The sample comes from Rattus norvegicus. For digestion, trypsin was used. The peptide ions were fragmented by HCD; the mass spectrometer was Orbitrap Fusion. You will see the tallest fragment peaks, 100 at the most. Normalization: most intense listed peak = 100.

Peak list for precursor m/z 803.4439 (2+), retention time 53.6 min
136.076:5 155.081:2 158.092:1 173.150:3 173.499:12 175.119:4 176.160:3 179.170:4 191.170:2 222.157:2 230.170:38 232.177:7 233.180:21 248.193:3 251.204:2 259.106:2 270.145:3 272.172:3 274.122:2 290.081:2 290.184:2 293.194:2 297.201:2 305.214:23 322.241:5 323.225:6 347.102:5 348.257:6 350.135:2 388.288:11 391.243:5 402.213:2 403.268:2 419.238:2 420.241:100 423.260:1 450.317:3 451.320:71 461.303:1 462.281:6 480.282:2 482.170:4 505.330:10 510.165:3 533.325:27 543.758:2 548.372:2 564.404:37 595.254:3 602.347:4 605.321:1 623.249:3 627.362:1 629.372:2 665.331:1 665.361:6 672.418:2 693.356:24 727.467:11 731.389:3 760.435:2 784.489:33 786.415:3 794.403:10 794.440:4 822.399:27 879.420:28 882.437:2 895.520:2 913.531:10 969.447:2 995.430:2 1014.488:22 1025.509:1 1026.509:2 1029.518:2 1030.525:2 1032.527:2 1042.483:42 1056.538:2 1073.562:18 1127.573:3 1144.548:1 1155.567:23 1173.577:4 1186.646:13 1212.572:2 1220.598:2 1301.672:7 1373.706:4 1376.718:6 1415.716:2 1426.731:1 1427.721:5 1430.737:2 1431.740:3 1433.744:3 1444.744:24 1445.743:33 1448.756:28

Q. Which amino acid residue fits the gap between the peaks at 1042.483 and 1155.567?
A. Peak-to-peak difference 113.084; matches leucine or isoleucine (L/I), residue mass 113.084.

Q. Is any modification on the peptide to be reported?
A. Yes. Mods: a TMTpro tag on the N-terminus, carbamidomethylation on C3 and a TMTpro tag on K8.

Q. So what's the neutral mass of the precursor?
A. Evaluating 2 × (m/z − 1.00728) gives 1604.873 Da.

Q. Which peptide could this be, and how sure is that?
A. [+304.2071]-DIC[+57.0215]EGYLK[+304.2071], probability 0.99

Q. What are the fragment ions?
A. 420.24 [b1], 451.32 [y1], 1042.48 [b6], 564.40 [y2], 784.49 [y4], 879.42 [b5], 533.33 [b2], 822.40 [b4], 693.36 [b3], 305.21 [cleaved tag], 1155.57 [b7], 1014.49 [a6], 1073.56 [y6], 1186.65 [y7], 727.47 [y3], 913.53 [y5], 794.40 [a4], 505.33 [a2], 665.36 [a3], 347.10 [C[+57.0215]EG internal], 136.08 [imm(Y)], 794.44 [p-H2O^2+], 510.17 [C[+57.0215]EGY internal], 1127.57 [a7], 1056.54 [y6-NH3], 290.08 [C[+57.0215]E internal], 895.52 [y5-H2O], 350.14 [EGY internal], 274.12 [IC[+57.0215] internal]

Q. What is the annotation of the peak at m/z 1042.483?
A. The signal at m/z 1042.483 corresponds to b6, namely the first 6 residues (DICEGY), charge 1+.

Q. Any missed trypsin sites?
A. No, none.

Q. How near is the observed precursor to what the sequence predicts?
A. Taking 803.4437 as the calculated m/z, the error equals +0.2 ppm.